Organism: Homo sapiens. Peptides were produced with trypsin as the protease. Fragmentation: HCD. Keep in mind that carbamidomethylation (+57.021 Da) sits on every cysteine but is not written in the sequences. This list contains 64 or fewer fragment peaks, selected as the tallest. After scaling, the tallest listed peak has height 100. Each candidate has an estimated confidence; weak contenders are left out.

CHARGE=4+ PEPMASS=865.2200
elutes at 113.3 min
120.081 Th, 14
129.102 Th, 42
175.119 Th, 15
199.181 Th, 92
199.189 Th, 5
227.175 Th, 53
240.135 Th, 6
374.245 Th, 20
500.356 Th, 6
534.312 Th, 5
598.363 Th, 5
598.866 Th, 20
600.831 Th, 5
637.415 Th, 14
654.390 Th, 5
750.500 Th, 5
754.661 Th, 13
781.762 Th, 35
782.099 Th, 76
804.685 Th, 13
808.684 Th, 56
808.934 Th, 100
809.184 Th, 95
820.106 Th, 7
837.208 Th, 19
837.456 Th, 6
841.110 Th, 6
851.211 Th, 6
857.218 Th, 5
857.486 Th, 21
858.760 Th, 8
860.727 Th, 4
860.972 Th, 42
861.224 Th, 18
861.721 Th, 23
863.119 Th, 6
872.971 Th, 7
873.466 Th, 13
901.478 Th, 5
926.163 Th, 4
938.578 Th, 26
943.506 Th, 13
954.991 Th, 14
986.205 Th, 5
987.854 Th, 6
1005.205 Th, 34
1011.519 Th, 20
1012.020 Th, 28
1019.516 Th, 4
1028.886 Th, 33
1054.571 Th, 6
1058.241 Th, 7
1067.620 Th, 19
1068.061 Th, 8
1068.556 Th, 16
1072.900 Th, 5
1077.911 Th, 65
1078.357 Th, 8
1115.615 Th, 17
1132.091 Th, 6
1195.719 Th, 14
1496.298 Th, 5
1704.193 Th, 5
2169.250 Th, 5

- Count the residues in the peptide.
  Peptide length = 30 residues.

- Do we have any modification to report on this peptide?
  Modifications to report: none.

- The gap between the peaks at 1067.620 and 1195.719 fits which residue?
  The gap comes to 128.099. The residue that fits is lysine (K), residue mass 128.095.

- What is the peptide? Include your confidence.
  LIFAGKQLEDGRTLSDYNIQKESTLHLVLR - 0.90

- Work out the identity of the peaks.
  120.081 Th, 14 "imm. F"
129.102 Th, 42 "unknown"
175.119 Th, 15 "y1"
199.181 Th, 92 "a2"
199.189 Th, 5 "unknown"
227.175 Th, 53 "b2"
240.135 Th, 6 "unknown"
374.245 Th, 20 "b3"
500.356 Th, 6 "y4"
534.312 Th, 5 "y9^2"
598.363 Th, 5 "y10^2"
598.866 Th, 20 "unknown"
600.831 Th, 5 "unknown"
637.415 Th, 14 "y5"
654.390 Th, 5 "unknown"
750.500 Th, 5 "y6"
754.661 Th, 13 "unknown"
781.762 Th, 35 "y20^3"
782.099 Th, 76 "y20^3 13C"
804.685 Th, 13 "unknown"
808.684 Th, 56 "y28^4"
808.934 Th, 100 "y28^4 13C"
809.184 Th, 95 "y28^4 13C2"
820.106 Th, 7 "y21^3"
837.208 Th, 19 "unknown"
837.456 Th, 6 "unknown"
841.110 Th, 6 "unknown"
851.211 Th, 6 "unknown"
857.218 Th, 5 "unknown"
857.486 Th, 21 "y14^2"
858.760 Th, 8 "unknown"
860.727 Th, 4 "parent-H2O^4"
860.972 Th, 42 "parent-NH3^4"
861.224 Th, 18 "parent-NH3^4 13C"
861.721 Th, 23 "unknown"
863.119 Th, 6 "y22^3"
872.971 Th, 7 "b16^2"
873.466 Th, 13 "b16^2 13C"
901.478 Th, 5 "unknown"
926.163 Th, 4 "unknown"
938.578 Th, 26 "y8"
943.506 Th, 13 "y24^3"
954.991 Th, 14 "unknown"
986.205 Th, 5 "y25^3"
987.854 Th, 6 "unknown"
1005.205 Th, 34 "y26^3"
1011.519 Th, 20 "b18^2"
1012.020 Th, 28 "b18^2 13C"
1019.516 Th, 4 "unknown"
1028.886 Th, 33 "y27^3"
1054.571 Th, 6 "unknown"
1058.241 Th, 7 "unknown"
1067.620 Th, 19 "y9"
1068.061 Th, 8 "b19^2"
1068.556 Th, 16 "b19^2 13C"
1072.900 Th, 5 "unknown"
1077.911 Th, 65 "y28^3"
1078.357 Th, 8 "unknown"
1115.615 Th, 17 "b10"
1132.091 Th, 6 "b20^2"
1195.719 Th, 14 "y10"
1496.298 Th, 5 "unknown"
1704.193 Th, 5 "unknown"
2169.250 Th, 5 "unknown"